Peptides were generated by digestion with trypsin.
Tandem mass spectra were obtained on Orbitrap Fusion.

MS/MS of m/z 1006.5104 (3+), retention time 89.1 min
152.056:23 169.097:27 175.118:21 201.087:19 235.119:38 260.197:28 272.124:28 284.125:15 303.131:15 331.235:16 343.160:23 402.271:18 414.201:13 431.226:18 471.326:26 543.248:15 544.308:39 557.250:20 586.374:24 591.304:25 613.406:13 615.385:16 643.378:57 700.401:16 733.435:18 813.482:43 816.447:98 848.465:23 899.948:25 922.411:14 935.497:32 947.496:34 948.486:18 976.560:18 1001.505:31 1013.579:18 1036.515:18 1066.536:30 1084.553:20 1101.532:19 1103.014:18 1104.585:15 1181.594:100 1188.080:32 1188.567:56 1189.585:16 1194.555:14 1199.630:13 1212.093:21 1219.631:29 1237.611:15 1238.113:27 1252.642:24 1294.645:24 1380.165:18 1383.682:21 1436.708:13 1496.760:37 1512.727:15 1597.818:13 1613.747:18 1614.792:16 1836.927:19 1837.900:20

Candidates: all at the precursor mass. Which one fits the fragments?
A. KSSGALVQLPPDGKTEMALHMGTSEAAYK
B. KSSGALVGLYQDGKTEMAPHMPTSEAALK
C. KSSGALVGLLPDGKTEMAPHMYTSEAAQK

Final answer: B, KSSGALVGLYQDGKTEMAPHMPTSEAALK. Number of matched b and y ions: 5 for A, 26 for B and 8 for C.

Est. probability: 0.99
Labelled peaks: [(260.197, "y2"), (331.235, "y3"), (402.271, "y4"), (816.447, "y8"), (947.496, "y9"), (1084.553, "y10"), (1181.594, "y11"), (591.304, "y11^2"), (1252.642, "y12"), (1383.682, "y13"), (1512.727, "y14"), (1613.747, "y15"), (899.948, "y17^2"), (1103.014, "y20^2"), (1188.080, "y22^2"), (1237.611, "y23^2"), (431.226, "b5"), (544.308, "b6"), (643.378, "b7"), (700.401, "b8"), (813.482, "b9"), (976.560, "b10"), (1104.585, "b11"), (1219.631, "b12"), (1836.927, "b18"), (1101.532, "b21^2"), (1066.536, "y10-H2O"), (1436.708, "y28-NH3^2"), (343.160, "b4-NH3"), (414.201, "b5-NH3"), (615.385, "a7"), (169.097, "int AP"), (201.087, "int EA"), (235.119, "int PH"), (272.124, "int EAA"), (303.131, "int SSGA"), (1238.113, "y23^2+i")]